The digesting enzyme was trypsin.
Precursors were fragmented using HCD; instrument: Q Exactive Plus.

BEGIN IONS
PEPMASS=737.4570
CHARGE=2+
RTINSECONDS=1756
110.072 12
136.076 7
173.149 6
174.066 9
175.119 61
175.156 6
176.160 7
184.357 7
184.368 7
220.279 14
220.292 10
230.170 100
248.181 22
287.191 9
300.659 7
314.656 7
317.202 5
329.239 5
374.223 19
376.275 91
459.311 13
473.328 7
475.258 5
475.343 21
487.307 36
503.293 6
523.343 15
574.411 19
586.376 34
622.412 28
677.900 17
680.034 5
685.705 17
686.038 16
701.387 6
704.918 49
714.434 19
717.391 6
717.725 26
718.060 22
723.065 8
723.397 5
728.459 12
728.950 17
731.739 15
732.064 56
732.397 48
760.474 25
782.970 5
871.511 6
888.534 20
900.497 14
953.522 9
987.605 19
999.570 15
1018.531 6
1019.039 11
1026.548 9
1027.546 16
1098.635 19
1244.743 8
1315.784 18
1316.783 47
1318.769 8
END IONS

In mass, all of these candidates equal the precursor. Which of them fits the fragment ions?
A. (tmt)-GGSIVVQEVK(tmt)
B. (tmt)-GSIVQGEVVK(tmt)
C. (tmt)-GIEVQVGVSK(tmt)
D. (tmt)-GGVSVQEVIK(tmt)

B, that is, (tmt)-GSIVQGEVVK(tmt). The number of matched b and y ions is 5 for A, 14 for B, 3 for C and 3 for D.

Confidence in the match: 99%
Assigned peaks: 230.170 (tag ion); 287.191 (b1); 374.223 (b2); 376.275 (y1); 459.311 (a3); 475.343 (y2); 487.307 (b3); 574.411 (y3); 586.376 (b4); 714.434 (b5); 760.474 (y5); 871.511 (y6-NH3); 888.534 (y6); 900.497 (b7); 987.605 (y7); 999.570 (b8); 1098.635 (b9)